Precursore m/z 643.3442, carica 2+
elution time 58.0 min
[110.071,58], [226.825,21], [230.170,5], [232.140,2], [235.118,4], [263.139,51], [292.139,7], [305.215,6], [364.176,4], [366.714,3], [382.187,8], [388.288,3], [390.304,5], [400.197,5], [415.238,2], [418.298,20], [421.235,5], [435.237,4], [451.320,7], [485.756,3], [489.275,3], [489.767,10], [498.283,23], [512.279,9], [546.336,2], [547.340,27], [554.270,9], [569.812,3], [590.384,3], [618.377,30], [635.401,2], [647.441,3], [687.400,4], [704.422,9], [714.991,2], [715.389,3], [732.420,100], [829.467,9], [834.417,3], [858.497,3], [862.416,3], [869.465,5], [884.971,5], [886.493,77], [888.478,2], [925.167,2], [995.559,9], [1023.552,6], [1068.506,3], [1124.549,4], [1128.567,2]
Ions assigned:
m/z 263.139: y2
m/z 400.197: y3
m/z 554.270: y5
m/z 418.298: b1
m/z 547.340: b2
m/z 618.377: b3
m/z 732.420: b4
m/z 829.467: b5
m/z 886.493: b6
m/z 1023.552: b7
m/z 512.279: b7^2+
m/z 382.187: y3-H2O
m/z 715.389: b4-NH3
m/z 869.465: b6-NH3
m/z 390.304: a1
m/z 590.384: a3
m/z 704.422: a4
m/z 858.497: a6
m/z 995.559: a7
m/z 235.118: int(HP)
m/z 292.139: int(PGH)
m/z 110.071: immonium H
m/z 305.215: intact tag
Rank 1: [TMTpro]-IEANPGHPF
Reliability: high, 99%
Formula: C53[13C]7H89N13[15N]2O16 | Calculated mass: 1284.6787 Da | Error: -3.8 ppm | Share of listed intensity explained: 77% | Backbone bonds with an ion: 7 of 8 | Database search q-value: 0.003 | From protein: Molybdopterin oxidoreductase, iron-sulfur binding subunit (hmoA, Q6MML9) | Precursor neutral mass: 1284.674 Da | Peptide ends: one end was not made by the enzyme | Order taken from the database: P8-F9

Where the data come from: Protein digestion was performed with trypsin. The spectra were recorded on Orbitrap Fusion Lumos.